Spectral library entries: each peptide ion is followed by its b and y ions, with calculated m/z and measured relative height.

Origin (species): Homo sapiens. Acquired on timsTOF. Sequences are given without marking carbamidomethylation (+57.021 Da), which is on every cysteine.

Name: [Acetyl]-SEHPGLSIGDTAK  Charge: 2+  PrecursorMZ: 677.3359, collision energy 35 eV
319.198,"999" y3
396.151,"604" b3
491.246,"198" y5
604.330,"152" y6
663.310,"435" b6
691.362,"615" y7
750.342,"254" b7
804.446,"564" y8
861.468,"367" y9
920.447,"198" b9
958.520,"965" y10
1035.474,"226" b10
1095.579,"265" y11
1207.559,"406" b12

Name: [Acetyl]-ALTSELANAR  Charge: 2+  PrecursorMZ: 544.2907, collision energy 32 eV
227.139,"384" b2
328.187,"207" b3
360.199,"115" y3
431.236,"842" y4
544.261,"291" b5
544.320,"245" y5
657.345,"174" b6
673.363,"549" y6
760.395,"999" y7
861.442,"915" y8
974.527,"236" y9

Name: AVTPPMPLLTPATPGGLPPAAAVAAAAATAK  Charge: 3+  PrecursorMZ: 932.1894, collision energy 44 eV
272.160,"42" b3
319.198,"70" y3
390.235,"38" y4
461.272,"33" y5
466.266,"50" b5
493.785,"116" y12^2
532.309,"46" y6
542.311,"175" y13^2
590.838,"999" y14^2
597.307,"106" b6
603.346,"48" y7
647.380,"74" y15^2
674.383,"40" y8
694.359,"36" b7
704.401,"93" y17^2
752.928,"125" y18^2
773.452,"69" y9
803.452,"72" y19^2
807.443,"25" b8
844.489,"42" y10
887.497,"71" y21^2
915.526,"34" y11
920.527,"120" b9
938.020,"55" y22^2
986.563,"96" y12
994.562,"28" y23^2
1021.575,"166" b10
1083.616,"95" y13
1099.631,"96" y25^2
1180.668,"110" y14
1189.665,"63" b12
1213.677,"137" y27^2
1262.204,"64" y28^2
1290.713,"50" b13
1293.753,"29" y15
1407.795,"23" y17
1444.787,"16" b15
1501.808,"23" b16
1504.848,"25" y18
1614.892,"33" b17

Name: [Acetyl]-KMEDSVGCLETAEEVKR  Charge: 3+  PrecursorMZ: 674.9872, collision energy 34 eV
303.214,"107" y2
366.206,"226" y6^2
366.665,"175" b6^2
395.176,"258" b7^2
402.282,"166" y3
416.730,"333" y7^2
475.191,"107" b8^2
481.251,"344" y8^2
531.325,"271" y4
537.793,"419" y9^2
546.223,"183" b4
596.255,"360" b10^2
617.808,"137" y10^2
633.255,"180" b5
646.319,"362" y11^2
646.779,"260" b11^2
660.367,"250" y5
731.405,"175" y6
732.323,"349" b6
789.345,"526" b7
796.883,"274" y14^2
811.340,"134" b14^2
832.452,"999" y7
861.404,"301" y15^2
926.924,"196" y16^2
949.375,"295" b8
961.495,"330" y8
1062.459,"196" b9
1074.579,"121" y9
1191.502,"153" b10
1234.610,"150" y10
1291.631,"166" y11
1292.550,"67" b11

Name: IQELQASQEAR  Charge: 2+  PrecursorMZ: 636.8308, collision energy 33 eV
242.150,"400" b2
371.193,"150" b3
375.199,"539" y3
484.277,"129" b4
503.257,"310" y4
590.289,"999" y5
612.335,"230" b5
661.326,"400" y6
770.404,"178" b7
789.385,"386" y7
898.463,"181" b8
902.469,"592" y8
1031.512,"171" y9

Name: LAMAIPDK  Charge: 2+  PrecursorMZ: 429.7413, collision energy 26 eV
262.140,"168" y2
316.169,"219" b3
359.193,"999" y3
387.206,"290" b4
472.277,"244" y4
543.314,"463" y5
597.343,"273" b6
674.354,"653" y6
745.391,"244" y7

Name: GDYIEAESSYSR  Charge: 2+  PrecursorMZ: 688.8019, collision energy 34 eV
336.119,"333" b3
425.214,"525" y3
449.203,"299" b4
512.246,"248" y4
578.246,"570" b5
599.278,"610" y5
649.283,"322" b6
728.321,"198" y6
778.325,"209" b7
799.358,"705" y7
865.357,"367" b8
928.401,"999" y8
1041.485,"327" y9

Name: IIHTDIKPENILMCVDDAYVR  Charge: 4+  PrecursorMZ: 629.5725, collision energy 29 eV
274.187,"563" y2
364.234,"462" b3
437.251,"273" y3
465.282,"132" b4
499.224,"497" y8^2
508.288,"422" y4
581.317,"458" b10^2
623.315,"462" y5
637.859,"467" b11^2
693.393,"229" b6
694.401,"440" b12^2
738.342,"999" y6
759.921,"295" b13^2
821.488,"167" b7
837.410,"422" y7
839.936,"541" b14^2
997.441,"334" y8
1128.481,"238" y9